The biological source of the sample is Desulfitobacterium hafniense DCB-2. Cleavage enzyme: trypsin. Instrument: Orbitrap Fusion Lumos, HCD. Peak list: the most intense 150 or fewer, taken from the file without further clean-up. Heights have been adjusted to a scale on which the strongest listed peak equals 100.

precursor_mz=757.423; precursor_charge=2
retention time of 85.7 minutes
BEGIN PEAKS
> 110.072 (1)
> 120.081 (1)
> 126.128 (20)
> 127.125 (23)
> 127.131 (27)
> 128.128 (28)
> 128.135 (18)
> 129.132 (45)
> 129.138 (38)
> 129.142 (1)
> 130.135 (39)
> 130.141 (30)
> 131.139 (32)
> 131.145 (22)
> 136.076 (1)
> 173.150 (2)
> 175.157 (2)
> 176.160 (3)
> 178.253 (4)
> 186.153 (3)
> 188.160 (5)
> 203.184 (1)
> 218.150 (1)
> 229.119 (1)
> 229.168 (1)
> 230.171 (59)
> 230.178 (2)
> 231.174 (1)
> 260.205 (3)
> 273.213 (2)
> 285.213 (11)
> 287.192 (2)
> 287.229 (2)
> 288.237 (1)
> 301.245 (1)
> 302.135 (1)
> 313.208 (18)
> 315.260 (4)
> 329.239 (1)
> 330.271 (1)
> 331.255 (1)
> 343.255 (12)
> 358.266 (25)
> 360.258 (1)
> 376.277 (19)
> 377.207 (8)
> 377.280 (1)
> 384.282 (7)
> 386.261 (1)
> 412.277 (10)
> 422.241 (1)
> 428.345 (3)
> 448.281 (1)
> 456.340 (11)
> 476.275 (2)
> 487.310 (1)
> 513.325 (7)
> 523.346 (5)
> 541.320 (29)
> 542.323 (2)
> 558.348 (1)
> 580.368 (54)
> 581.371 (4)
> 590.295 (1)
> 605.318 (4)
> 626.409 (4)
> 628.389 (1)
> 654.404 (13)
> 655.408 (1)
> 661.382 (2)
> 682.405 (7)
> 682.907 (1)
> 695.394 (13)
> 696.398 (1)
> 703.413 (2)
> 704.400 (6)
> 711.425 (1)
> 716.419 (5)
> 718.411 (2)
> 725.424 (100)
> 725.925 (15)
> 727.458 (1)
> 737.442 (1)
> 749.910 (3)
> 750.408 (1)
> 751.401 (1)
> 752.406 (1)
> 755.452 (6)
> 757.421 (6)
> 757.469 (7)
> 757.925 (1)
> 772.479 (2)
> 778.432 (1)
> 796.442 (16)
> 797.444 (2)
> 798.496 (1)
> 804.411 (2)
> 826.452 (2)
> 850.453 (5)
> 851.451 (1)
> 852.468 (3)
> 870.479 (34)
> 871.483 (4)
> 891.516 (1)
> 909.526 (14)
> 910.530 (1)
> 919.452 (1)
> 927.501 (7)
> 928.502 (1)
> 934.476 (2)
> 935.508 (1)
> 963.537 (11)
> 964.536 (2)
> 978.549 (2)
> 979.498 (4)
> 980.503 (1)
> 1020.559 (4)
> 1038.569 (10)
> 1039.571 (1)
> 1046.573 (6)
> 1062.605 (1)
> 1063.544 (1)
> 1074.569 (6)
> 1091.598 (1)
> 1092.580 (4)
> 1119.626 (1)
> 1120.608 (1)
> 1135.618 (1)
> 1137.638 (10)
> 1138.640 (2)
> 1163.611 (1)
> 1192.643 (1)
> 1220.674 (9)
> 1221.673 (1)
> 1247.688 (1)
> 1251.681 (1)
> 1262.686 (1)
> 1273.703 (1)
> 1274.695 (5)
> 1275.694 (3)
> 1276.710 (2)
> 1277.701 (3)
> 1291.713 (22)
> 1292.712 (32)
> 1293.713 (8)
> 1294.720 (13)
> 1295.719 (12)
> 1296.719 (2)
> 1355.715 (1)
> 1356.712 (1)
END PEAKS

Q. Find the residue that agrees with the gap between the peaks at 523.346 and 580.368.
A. gap=57.022; residue=glycine (G); residue mass=57.021

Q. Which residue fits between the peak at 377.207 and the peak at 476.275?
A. The residue mass of valine (V) is 99.068, which matches the gap of 99.068.

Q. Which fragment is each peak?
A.
y1 +K(+229.16)	376.277
y2 +F	523.346
y3 +G	580.368
y4 +D	695.394
y5 +T	796.442
y6 +L	909.526
y7 +E	1038.569
y8 +V	1137.638
b1 +(+229.16)-M(+15.99)	377.207
b2 +V	476.275
b3 +E	605.318
b6 +LTD	934.476
y1-18	358.266
y5-18	778.432
y6-18	891.516
y7-18	1020.559
y8-18	1119.626
y8-17	1120.608
b2-64	412.277
b3-64	541.320
b4-64	654.404
b5-64	755.452
b6-64	870.479
b7-64	927.501
b8-64	1074.569
a2	448.281
parent-64(2+)	725.424
parent(2+)	757.421
Imm-F	120.081
cleaved tag	230.171
reporter	126.128
reporter	127.125
reporter	127.131
reporter	128.128
reporter	128.135
reporter	129.132
reporter	129.138
reporter	129.142
reporter	130.135
reporter	130.141
reporter	131.139
reporter	131.145
cleaved tag M+1	231.174
y1 M+1	377.280
b3-64 M+1	542.323
y3 M+1	581.371
b4-64 M+1	655.408
y4 M+1	696.398
parent-64(2+) M+1	725.925
parent(2+) M+1	757.925
y5 M+1	797.444
b6-64 M+1	871.483
y6 M+1	910.530
b7-64 M+1	928.502
y7 M+1	1039.571
y8 M+1	1138.640

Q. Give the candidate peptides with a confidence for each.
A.
#1 (+229.16)-M(+15.99)VELTDGFK(+229.16) - 0.99

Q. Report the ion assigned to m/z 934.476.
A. The signal at m/z 934.476 is annotated b6: the first 6 residues (MVELTD), charge 1+.

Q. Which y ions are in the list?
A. y1, y2, y3, y4, y5, y6, y7 and y8.

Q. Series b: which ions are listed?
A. b1, b2, b3 and b6.